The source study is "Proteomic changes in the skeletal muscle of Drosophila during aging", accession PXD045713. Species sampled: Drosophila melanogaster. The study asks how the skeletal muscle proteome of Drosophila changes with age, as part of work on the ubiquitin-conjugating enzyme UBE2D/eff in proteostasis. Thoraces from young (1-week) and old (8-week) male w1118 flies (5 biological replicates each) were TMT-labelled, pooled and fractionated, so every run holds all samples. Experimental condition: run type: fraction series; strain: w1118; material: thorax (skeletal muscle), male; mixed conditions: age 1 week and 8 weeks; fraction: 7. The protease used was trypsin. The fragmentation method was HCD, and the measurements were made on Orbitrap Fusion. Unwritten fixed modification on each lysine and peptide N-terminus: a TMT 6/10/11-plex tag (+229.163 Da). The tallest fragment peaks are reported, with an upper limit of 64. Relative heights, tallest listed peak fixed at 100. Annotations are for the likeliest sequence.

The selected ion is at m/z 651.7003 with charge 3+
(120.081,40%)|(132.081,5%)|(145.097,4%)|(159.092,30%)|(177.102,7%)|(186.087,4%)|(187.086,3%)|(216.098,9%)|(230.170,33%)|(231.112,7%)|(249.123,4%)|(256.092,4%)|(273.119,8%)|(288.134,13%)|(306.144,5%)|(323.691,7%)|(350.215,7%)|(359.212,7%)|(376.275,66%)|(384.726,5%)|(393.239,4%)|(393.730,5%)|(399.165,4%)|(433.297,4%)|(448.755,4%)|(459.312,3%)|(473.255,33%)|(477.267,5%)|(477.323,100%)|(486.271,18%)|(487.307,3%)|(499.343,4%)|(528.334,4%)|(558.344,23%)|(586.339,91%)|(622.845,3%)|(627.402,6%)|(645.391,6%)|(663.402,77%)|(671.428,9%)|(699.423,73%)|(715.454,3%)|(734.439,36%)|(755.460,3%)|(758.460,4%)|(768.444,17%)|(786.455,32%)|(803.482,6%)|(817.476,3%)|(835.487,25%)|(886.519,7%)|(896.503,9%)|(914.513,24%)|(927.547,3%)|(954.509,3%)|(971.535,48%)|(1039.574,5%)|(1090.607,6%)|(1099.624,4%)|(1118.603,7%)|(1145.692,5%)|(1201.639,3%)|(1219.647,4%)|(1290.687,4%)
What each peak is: 376.275 y1 +K, 477.323 y2 +T, 663.402 y3 +W, 734.439 y4 +A, 835.487 y5 +T, 1039.574 y7 +GF, 359.212 b1 +E, 473.255 b2 +N, 586.339 b3 +L, 699.423 b4 +L, 786.455 b5 +S, 914.513 b6 +Q, 971.535 b7 +G, 1118.603 b8 +F, 1219.647 b9 +T, 1290.687 b10 +A, 459.312 y2-H2O, 645.391 y3-H2O, 323.691 y3-NH3++, 817.476 y5-H2O, 768.444 b5-H2O, 896.503 b6-H2O, 954.509 b7-NH3, 1201.639 b9-H2O, 558.344 a3, 671.428 a4, 758.460 a5, 886.519 a6, 1090.607 a8, 186.087 internal QG, 216.098 internal SQ, 231.112 internal FT-H2O, 249.123 internal FT, 273.119 internal SQG, 288.134 internal WT, 306.144 internal GFT, 120.081 Imm-F, 159.092 Imm-W, 230.170 cleaved tag
Candidate: ENLLSQGFTAWTK (prob. 99%)
Chemical formula: C84[13C]8H143N19[15N]2O25; Calculated monoisotopic mass: 1952.0773 Da; Precursor error: +0.9 ppm; Share of listed intensity explained: 88%; Bond coverage: 12 of 12; Source protein: Chromatin-remodeling complex ATPase chain Iswi (Iswi, Q24368); Location: 790-802; Organism: Drosophila melanogaster; Residues the ladder does not order: none